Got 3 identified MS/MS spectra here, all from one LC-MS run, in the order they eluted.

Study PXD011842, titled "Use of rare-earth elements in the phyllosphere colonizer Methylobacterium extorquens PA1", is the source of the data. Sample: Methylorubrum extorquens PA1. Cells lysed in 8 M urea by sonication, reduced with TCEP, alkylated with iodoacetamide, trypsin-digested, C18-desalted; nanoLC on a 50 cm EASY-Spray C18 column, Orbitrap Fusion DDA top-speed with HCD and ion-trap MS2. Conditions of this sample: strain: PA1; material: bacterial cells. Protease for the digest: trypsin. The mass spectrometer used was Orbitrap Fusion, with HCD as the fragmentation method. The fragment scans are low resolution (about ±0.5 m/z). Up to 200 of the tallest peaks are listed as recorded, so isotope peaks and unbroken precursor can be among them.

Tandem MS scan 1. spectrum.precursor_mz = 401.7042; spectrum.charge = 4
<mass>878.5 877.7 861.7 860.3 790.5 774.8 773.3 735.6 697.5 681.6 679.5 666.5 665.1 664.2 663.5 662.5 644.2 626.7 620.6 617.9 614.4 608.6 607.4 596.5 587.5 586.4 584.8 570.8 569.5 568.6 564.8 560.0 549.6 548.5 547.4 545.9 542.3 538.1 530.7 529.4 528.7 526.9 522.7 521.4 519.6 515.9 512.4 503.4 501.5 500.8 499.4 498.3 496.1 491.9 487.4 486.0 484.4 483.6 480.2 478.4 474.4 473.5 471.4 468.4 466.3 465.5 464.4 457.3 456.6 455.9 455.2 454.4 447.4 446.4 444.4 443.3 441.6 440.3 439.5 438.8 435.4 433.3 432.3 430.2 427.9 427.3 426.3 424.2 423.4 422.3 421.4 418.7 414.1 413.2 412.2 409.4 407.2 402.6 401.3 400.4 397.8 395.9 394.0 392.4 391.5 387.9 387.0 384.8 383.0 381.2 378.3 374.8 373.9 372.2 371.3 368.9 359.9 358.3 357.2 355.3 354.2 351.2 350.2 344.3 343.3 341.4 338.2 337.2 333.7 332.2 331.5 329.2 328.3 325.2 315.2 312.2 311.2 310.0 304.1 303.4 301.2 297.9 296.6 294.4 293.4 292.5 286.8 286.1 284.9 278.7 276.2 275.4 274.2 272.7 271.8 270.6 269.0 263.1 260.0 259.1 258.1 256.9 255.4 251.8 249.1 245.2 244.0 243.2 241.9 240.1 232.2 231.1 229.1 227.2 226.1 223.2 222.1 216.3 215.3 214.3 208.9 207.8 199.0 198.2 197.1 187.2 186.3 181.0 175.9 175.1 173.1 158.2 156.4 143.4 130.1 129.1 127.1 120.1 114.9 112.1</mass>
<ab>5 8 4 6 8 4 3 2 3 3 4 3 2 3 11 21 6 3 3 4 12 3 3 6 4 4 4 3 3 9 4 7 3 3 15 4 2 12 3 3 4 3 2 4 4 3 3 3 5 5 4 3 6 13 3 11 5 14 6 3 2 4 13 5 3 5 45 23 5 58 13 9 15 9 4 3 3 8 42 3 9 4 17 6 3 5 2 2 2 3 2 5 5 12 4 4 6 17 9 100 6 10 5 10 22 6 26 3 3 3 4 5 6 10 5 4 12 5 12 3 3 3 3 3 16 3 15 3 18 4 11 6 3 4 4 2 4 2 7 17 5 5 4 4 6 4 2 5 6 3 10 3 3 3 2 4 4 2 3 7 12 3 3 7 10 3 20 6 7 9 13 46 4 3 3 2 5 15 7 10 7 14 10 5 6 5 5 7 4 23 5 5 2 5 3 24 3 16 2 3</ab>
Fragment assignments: 175.1 y1; 303.4 y2; 432.3 y3; 547.4 y4; 662.5 y5; 790.5 y6; 439.5 y7++; 496.1 y8++; 560.0 y10++; 243.2 b2; 371.3 b3; 244.0 b4++; 614.4 b6; 468.4 b4-H2O; 343.3 a3; 433.3 y3 13C; 548.5 y4 13C; 663.5 y5 13C
Peptide candidates:
1. LEKDGAISQDDEKR, 0.99
Modifications: none | Monoisotopic mass: 1602.7849 Da | From protein: Ribosome-recycling factor (frr, A9W4H6) | Location: 144-157 | Species: Methylorubrum extorquens

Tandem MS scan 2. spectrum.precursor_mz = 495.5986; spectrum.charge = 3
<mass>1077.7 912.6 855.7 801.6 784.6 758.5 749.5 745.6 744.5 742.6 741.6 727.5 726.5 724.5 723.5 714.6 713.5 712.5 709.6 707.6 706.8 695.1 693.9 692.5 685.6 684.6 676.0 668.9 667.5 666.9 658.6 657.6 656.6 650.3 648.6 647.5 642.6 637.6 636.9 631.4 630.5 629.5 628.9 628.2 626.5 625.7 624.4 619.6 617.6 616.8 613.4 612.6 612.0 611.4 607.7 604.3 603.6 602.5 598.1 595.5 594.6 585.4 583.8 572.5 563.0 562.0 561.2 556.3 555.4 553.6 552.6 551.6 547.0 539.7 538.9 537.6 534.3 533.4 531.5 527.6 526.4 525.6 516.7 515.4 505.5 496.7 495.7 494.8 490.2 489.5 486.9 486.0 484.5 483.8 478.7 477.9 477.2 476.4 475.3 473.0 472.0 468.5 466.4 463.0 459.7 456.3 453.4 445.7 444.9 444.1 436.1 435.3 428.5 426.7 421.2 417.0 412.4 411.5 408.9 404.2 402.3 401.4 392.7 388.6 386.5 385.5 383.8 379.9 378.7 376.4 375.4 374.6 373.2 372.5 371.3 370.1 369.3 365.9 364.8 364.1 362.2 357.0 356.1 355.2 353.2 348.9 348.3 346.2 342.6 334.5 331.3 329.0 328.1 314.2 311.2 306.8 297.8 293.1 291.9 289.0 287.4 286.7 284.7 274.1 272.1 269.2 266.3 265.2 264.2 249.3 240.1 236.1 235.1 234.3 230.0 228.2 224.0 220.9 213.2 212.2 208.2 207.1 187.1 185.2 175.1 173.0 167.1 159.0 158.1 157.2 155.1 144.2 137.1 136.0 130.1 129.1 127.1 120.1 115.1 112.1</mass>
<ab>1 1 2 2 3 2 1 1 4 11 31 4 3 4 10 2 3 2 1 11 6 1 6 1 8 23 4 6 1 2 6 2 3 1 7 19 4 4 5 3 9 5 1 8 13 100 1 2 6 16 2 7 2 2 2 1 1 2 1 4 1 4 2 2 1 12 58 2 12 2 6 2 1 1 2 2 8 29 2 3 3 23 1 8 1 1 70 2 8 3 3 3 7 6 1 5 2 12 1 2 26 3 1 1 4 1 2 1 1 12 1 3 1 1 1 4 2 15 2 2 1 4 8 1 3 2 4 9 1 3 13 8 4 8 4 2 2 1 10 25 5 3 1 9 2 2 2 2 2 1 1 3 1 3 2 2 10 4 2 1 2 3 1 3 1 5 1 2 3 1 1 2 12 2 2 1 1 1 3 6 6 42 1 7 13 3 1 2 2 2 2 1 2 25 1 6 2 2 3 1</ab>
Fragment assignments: 375.4 y3; 476.4 y4; 533.4 y5; 647.5 y6; 744.5 y7; 801.6 y8; 636.9 y12++; 484.5 b4; 555.4 b5; 741.6 b7; 515.4 y5-H2O; 630.5 y6-NH3; 723.5 b7-H2O; 684.6 b6 or y13-H2O++; 376.4 y3 13C; 534.3 y5 13C; 556.3 b5 13C; 631.4 y6-NH3 13C; 648.6 y6 13C; 742.6 b7 13C; 745.6 y7 13C
Peptide candidates:
1. VLRDAEGPNGTTVR, 0.99
Modifications: none | Monoisotopic mass: 1483.7743 Da

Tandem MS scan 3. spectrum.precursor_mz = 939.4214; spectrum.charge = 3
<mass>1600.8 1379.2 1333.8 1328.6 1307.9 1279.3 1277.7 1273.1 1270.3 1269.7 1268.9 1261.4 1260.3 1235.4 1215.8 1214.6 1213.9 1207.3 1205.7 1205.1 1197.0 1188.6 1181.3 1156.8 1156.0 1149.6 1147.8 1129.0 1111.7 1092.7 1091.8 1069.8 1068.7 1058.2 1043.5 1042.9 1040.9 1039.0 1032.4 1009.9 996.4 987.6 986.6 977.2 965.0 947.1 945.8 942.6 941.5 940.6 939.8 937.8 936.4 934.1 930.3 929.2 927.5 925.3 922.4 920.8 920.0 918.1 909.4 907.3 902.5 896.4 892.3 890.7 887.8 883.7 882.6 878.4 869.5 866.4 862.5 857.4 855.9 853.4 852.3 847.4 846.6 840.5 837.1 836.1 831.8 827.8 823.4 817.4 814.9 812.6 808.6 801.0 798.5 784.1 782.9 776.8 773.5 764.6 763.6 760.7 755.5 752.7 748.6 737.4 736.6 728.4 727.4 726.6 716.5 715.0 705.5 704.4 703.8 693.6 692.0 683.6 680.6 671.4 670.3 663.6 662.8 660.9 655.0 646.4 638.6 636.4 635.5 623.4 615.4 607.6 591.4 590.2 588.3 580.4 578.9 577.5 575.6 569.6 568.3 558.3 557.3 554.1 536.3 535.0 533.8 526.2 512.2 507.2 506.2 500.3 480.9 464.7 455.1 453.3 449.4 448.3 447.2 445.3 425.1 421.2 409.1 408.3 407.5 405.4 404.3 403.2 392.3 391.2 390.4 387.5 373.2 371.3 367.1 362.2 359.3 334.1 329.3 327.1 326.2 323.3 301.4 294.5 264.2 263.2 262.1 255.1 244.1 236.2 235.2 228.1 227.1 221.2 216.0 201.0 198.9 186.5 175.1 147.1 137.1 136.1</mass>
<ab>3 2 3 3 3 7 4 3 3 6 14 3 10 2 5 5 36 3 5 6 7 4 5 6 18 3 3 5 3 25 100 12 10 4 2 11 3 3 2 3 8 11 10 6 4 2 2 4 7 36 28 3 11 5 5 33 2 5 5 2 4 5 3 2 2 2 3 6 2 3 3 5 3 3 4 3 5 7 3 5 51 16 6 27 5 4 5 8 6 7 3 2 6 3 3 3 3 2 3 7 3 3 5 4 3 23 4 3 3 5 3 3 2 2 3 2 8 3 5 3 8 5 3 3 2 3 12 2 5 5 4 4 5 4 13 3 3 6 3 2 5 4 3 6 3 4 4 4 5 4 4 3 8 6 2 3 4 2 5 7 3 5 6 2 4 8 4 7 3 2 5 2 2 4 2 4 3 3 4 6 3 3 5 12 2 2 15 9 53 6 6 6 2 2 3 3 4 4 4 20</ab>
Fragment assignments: 836.1 y15++; 929.2 y16++; 986.6 y17++; 1042.9 y18++; 1091.8 y19++; 728.4 y19+++; 1156.0 y20++; 1213.9 y21++; 263.2 b2; 635.5 b5; 1268.9 y22-H2O++; 235.2 a2; 136.1 immonium Y; 636.4 b5 13C
Peptide candidates:
1. YVQDEPLDWGC(+57.02)AADRTQEDTTAFK, 0.90
Modifications: carbamidomethylation on C11 | Monoisotopic mass: 2815.2395 Da